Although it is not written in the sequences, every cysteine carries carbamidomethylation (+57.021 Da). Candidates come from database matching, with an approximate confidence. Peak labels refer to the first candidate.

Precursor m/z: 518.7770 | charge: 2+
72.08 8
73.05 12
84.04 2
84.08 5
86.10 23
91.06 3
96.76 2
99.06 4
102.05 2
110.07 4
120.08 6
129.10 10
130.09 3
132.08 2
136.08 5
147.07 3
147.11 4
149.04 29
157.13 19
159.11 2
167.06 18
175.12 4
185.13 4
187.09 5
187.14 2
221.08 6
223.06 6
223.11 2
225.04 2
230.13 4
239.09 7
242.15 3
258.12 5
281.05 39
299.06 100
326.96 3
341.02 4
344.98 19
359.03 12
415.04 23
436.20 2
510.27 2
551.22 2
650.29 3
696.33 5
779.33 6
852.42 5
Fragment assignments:
mz,ion
147.11,y1
696.33,y6
852.42,y8
185.13,b2
242.15,b3
129.10,y1-H2O
130.09,y1-NH3
157.13,a2
510.27,p-NH3^2
72.08,imm(V)
84.08,imm(K-NH3)
86.10,imm(L/I)
120.08,imm(F)
Putative peptide: AIGVSNFNSK, probability 0.90
Molecular formula: C45H73N13O15 | Monoisotopic mass: 1035.5349 Da | Precursor mass error: +4.4 ppm | Order not fixed by the main ion series: A1-I2, S5-S9

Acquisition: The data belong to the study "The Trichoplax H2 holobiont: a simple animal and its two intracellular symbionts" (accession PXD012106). The material is from Trichoplax sp. H2. Conditions of this sample: material: whole animals. The protease used was trypsin. The peptide ions were fragmented by HCD; the mass spectrometer was Q Exactive.